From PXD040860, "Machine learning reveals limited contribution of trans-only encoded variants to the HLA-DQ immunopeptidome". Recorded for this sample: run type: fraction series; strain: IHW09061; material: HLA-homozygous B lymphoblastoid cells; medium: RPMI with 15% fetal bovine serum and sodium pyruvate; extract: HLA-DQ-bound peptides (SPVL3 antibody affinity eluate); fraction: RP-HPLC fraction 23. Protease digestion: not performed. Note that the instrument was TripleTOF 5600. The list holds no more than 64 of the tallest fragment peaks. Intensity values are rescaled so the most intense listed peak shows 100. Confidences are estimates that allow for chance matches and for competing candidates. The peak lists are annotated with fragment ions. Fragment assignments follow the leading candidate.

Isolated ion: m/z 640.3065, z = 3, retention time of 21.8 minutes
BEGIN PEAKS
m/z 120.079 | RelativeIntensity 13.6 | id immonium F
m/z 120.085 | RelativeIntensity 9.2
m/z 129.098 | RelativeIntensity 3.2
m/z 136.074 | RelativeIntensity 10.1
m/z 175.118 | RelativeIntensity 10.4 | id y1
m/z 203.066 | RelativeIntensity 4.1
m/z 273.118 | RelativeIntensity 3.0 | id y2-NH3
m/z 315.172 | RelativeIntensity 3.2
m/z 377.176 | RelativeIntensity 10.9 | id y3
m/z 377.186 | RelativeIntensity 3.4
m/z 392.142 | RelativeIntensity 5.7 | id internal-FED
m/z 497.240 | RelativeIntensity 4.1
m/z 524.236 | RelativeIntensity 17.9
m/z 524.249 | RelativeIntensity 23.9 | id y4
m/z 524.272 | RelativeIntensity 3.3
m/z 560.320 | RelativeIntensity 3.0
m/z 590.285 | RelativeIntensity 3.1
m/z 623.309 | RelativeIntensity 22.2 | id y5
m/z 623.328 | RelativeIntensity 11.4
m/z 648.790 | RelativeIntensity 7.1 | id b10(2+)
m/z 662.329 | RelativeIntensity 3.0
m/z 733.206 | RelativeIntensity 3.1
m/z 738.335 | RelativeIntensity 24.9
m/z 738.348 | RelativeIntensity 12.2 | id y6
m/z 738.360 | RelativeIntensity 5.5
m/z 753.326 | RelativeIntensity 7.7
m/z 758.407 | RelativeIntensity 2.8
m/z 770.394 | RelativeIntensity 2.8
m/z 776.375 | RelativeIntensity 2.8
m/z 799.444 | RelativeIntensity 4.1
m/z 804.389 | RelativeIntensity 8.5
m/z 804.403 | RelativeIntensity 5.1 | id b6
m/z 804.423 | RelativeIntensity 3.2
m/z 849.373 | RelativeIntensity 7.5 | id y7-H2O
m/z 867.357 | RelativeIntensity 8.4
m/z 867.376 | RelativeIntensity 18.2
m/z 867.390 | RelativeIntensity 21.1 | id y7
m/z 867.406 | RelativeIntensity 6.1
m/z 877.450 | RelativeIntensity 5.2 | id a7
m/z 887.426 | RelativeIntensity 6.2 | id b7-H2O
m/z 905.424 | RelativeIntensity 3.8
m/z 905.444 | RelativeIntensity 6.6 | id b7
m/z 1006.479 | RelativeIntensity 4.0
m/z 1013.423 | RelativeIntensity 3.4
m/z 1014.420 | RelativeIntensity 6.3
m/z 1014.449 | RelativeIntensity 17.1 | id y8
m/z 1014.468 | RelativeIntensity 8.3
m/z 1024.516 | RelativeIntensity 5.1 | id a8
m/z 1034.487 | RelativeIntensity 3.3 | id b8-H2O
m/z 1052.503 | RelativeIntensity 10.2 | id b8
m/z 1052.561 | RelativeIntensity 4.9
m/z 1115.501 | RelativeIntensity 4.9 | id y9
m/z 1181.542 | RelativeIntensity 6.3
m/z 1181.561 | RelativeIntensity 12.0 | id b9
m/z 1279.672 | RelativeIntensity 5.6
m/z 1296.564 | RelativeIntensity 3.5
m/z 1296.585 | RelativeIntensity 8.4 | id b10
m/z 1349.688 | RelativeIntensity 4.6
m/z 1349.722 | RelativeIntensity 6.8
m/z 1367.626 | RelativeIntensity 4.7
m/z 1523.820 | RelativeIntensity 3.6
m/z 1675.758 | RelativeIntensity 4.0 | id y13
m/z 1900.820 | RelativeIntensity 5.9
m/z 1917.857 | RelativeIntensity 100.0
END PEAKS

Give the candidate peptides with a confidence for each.
DKRFQETFEDVFSDR (99%)

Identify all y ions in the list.
y1, y3, y4, y5, y6, y7, y8, y9 and y13.

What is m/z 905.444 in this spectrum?
m/z 905.444, ion b7, the first 7 residues (DKRFQET), charge 1+.